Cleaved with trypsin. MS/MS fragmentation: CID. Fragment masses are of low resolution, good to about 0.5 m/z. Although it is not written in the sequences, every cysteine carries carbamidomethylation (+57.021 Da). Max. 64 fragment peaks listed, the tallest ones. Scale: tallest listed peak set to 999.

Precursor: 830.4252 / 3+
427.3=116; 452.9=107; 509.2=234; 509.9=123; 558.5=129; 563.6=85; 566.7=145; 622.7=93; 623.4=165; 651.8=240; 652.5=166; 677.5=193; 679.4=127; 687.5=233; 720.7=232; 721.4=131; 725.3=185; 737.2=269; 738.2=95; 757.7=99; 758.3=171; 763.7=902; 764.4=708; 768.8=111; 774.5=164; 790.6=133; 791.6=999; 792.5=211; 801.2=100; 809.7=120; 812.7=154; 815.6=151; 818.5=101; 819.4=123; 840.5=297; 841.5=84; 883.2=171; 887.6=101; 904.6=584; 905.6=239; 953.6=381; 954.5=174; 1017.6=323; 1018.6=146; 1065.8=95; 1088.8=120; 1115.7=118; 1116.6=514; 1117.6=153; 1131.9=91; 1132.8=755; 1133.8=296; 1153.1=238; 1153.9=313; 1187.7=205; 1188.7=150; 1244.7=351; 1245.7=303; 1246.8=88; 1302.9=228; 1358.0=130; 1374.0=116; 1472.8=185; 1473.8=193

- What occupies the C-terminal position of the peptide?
  R = arginine.

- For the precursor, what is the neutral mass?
  M = (m/z − 1.00728) × 3 = 2488.254 Da.

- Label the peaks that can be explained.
  y3 = 427.3, y4 = 563.6, y5 = 677.5, y6 = 791.6, y7 = 904.6, y8 = 1017.6, y9 = 1132.8, y11 = 1302.9, y12 = 1374.0, y12^2 = 687.5, y15^2 = 883.2, b6 = 725.3, b7 = 840.5, b8 = 953.6, b9 = 1116.6, b10 = 1187.7, b11 = 1244.7, b12^2 = 679.4, b13 = 1472.8, b13^2 = 737.2, b19^2 = 1088.8, b20^2 = 1153.1, y6-NH3 = 774.5, y7-NH3 = 887.6, y9-NH3 = 1115.7, y7^2 or y12-H2O^3 = 452.9, y6+i = 792.5, b7+i = 841.5, y7+i = 905.6, b8+i = 954.5, y8+i = 1018.6, b9+i = 1117.6, y9+i = 1133.8, b10+i = 1188.7, b11+i = 1245.7, b13+i = 1473.8

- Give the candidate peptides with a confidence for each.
  AEER[Label:13C(6)15N(4)]NDDLYAGIDLINNK[Label:13C(6)15N(2)]LER[Label:13C(6)15N(4)]
Match confidence: firm, 99%

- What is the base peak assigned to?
  m/z 791.6 = y6; the last 6 residues (NNKLER), charge 1+.

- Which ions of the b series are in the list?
  b6, b7, b8, b9, b10, b11, b12, b13, b19 and b20.

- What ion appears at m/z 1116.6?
  m/z 1116.6 is assigned as b9, that is, the first 9 residues (AEERNDDLY), charge 1+.